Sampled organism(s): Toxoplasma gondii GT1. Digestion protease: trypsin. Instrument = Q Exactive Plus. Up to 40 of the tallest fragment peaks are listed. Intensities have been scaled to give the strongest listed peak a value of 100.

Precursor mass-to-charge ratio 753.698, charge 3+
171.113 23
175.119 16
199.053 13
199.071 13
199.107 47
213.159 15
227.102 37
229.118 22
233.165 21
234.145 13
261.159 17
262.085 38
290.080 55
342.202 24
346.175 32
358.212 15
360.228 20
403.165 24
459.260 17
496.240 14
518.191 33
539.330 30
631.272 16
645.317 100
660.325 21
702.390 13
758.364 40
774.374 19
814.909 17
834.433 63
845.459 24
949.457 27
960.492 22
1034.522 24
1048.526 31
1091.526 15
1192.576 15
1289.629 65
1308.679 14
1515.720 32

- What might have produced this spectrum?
  C[Carbamidomethyl]ELDLLPEPTMDLNEWKR, 0.99

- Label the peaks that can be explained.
  y1: 175.119
y6: 845.459
y7: 960.492
y8: 1091.526
y9: 1192.576
y10: 1289.629
y10^2: 645.317
y12: 1515.720
y12^2: 758.364
y13^2: 814.909
b2: 290.080
b3: 403.165
b4: 518.191
b5: 631.272
a2: 262.085
int(PT-28): 171.113
int(PT): 199.107
int(PE): 227.102
int(LD): 229.118
int(LDL): 342.202

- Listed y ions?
  y1, y6, y7, y8, y9, y10, y12 and y13.

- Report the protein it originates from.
  Putative elongation factor 1-gamma (TGGT1_300140, A0A125YG44), residues 236 to 253.